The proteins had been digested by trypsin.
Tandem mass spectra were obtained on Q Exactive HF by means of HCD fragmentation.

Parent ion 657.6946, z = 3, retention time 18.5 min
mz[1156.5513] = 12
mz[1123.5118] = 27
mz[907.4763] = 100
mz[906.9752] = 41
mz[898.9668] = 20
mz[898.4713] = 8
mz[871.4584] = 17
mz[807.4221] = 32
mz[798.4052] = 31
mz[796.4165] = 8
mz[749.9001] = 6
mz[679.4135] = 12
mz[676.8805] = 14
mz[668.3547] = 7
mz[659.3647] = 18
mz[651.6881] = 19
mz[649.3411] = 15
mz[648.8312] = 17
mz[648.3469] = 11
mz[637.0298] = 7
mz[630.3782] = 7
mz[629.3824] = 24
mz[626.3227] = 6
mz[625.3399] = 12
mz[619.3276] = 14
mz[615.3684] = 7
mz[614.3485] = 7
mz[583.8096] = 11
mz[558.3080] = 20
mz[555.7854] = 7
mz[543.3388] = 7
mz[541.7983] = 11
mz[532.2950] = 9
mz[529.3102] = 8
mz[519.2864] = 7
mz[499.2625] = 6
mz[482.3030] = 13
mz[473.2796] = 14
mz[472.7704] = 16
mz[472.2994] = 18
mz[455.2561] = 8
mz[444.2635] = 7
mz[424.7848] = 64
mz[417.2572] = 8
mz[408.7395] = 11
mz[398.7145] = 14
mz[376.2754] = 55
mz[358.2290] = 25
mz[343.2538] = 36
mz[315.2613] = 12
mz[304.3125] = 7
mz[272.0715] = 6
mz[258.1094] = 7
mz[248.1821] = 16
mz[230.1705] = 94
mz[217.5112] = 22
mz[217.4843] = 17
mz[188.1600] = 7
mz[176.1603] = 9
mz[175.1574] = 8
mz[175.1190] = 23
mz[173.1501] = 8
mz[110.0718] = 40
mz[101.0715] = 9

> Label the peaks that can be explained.
376.2754	y1 +K(tmt)
424.7848	y3++ +K(tmt)D
482.3030	y4++ +D
676.8805	y7++ +PYE
807.4221	y10++ +SSS
358.2290	b1 +(tmt)-Q
532.2950	b3 +SS
619.3276	b4 +S
1123.5118	b8
798.4052	b10++ +K(tmt)D
651.6881	p-H2O+++
101.0715	Imm-Q
230.1705	cleaved tag

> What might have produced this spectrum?
(tmt)-QSSSPYEDK(tmt)DK(tmt)
Confidence: 0.99

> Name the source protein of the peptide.
Serine/arginine repetitive matrix 2 (Srrm2, A0A8I6A2Y2), residues 329 to 339 (other genes whose proteins hold it: 1).

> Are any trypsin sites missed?
Yes, 1; the enzyme did not cut after K9.

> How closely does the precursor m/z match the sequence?
Calculated m/z: 657.6928; error: +2.8 ppm.

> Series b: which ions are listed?
b1, b3, b4, b8 and b10.